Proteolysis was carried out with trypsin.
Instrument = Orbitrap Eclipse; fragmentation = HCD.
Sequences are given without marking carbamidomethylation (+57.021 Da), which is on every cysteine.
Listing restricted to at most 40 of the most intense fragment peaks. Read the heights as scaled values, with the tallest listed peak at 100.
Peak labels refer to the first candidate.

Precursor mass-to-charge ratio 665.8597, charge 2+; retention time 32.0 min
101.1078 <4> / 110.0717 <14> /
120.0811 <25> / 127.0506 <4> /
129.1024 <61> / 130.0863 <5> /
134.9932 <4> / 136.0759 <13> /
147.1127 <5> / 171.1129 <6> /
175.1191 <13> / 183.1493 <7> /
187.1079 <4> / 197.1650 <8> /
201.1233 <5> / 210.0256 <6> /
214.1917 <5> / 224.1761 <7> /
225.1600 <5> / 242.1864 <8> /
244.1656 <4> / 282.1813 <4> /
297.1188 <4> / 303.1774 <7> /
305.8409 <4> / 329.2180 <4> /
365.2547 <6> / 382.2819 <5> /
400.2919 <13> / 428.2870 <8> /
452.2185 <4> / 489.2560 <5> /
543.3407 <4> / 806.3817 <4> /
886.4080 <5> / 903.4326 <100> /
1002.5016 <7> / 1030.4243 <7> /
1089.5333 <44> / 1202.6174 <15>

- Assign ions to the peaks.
  101.11 a1, 175.12 y1, 187.11 internal SV, 201.12 internal LS, 214.19 a2, 224.18 b2-H2O, 225.16 b2-NH3, 242.19 b2, 303.18 y2, 329.22 b3, 400.29 a4, 428.29 b4, 452.22 y7(2+), 489.26 y3, 806.38 y6, 886.41 y7-NH3, 903.43 y7, 1002.50 y8, 1089.53 y9, 1202.62 y10

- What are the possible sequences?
  KLSVPTSEWQR
Conf.: 99%
Other contenders: -

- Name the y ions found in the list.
  y1, y2, y3, y6, y7, y8, y9 and y10.

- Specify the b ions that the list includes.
  b2, b3 and b4.

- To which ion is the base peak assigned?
  You are looking at y7 at m/z 903.4326, which corresponds to the last 7 residues (PTSEWQR), charge 1+.